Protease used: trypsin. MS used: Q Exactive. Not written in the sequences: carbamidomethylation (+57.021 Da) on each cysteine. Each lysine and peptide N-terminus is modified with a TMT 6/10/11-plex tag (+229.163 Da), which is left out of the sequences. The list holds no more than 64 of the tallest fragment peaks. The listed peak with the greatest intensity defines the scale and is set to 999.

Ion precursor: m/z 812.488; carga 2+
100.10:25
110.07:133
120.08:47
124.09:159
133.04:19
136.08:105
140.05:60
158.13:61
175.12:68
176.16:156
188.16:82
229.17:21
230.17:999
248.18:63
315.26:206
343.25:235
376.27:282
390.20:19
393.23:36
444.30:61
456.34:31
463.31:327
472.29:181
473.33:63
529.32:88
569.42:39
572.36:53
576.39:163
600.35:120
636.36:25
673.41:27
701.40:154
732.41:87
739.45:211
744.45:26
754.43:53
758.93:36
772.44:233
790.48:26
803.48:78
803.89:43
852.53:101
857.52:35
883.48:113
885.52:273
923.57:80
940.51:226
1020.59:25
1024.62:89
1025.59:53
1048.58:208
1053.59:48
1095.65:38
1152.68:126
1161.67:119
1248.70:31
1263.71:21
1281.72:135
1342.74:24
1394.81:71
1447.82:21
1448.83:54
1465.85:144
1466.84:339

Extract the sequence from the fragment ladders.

The neutral mass of the precursor (m/z 812.488, 2+) is 1622.961 Da.

For the y series, read from the C-terminus and start from water plus a proton (19.018):
y1 376.27: +357.25 = K(+229.16)
y2 463.31: +87.04 = S
y3 576.39: +113.08 = L/I
y4 739.45: +163.06 = Y
y5 852.53: +113.08 = L/I
y6 923.57: +71.04 = A
y7 1024.62: +101.05 = T
y8 1095.65: +71.03 = A
y9 1152.68: +57.03 = G
y10 1281.72: +129.04 = E
MH+ minus the last y ion: 342.25 = L/I with the terminal +229.16

Reading from the N-terminal end, the b series starts at a proton (1.007):
b1 343.25: +342.24 = L/I with the terminal +229.16
b2 472.29: +129.04 = E
b3 529.32: +57.03 = G
b4 600.35: +71.03 = A
b5 701.40: +101.05 = T
b6 772.44: +71.04 = A
b7 885.52: +113.08 = L/I
b8 1048.58: +163.06 = Y
b9 1161.67: +113.09 = L/I
b10 1248.70: +87.03 = S
From the last b ion to the whole peptide (MH+ - H2O): 357.26 = K(+229.16)

Matched to IEGATALYISK, 1622.965 Da calc. The mass differences alone cannot distinguish L from I.

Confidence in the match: 99%
Labelled peaks:
136.08 → immonium Y
230.17 → whole tag
315.26 → a1
343.25 → b1
376.27 → y1
444.30 → a2
463.31 → y2
472.29 → b2
529.32 → b3
572.36 → a4
576.39 → y3
600.35 → b4
673.41 → a5
701.40 → b5
739.45 → y4
744.45 → a6
754.43 → b6-18
772.44 → b6
803.48 → precursor-18^2+
852.53 → y5
857.52 → a7
885.52 → b7
923.57 → y6
1020.59 → a8
1024.62 → y7
1048.58 → b8
1095.65 → y8
1152.68 → y9
1161.67 → b9
1248.70 → b10
1263.71 → y10-18
1281.72 → y10